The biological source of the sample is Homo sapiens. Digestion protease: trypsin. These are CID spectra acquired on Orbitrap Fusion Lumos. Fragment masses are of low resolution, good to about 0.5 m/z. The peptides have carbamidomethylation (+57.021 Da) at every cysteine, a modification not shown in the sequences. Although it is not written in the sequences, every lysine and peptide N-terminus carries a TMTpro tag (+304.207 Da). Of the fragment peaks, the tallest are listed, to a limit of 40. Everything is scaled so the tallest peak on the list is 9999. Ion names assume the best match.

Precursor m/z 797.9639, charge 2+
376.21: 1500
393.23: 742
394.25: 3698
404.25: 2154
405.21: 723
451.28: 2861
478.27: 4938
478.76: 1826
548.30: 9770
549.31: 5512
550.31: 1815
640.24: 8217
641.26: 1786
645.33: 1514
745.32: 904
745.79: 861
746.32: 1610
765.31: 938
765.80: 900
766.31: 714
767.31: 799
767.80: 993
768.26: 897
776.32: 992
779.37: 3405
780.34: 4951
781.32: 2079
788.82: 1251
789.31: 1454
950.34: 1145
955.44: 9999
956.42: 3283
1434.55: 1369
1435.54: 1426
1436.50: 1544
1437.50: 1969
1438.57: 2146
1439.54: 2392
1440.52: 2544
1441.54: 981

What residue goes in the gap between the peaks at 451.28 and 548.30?
A gap of 97.02 fits proline (P), residue mass 97.05.

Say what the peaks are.
- y4-NH3++, 393.23
- y1+, 451.28
- y6++, 478.27
- y2+, 548.30
- b3+, 640.24
- b3+ M+1, 641.26
- y3+, 645.33
- b5-H2O+, 776.32
- p-H2O++, 788.82
- b6+, 950.34
- y6+, 955.44
- y6+ M+1, 956.42

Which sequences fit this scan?
YGDGPRPPK, fairly high

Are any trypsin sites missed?
No, none.

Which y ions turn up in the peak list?
y1, y2, y3 and y6.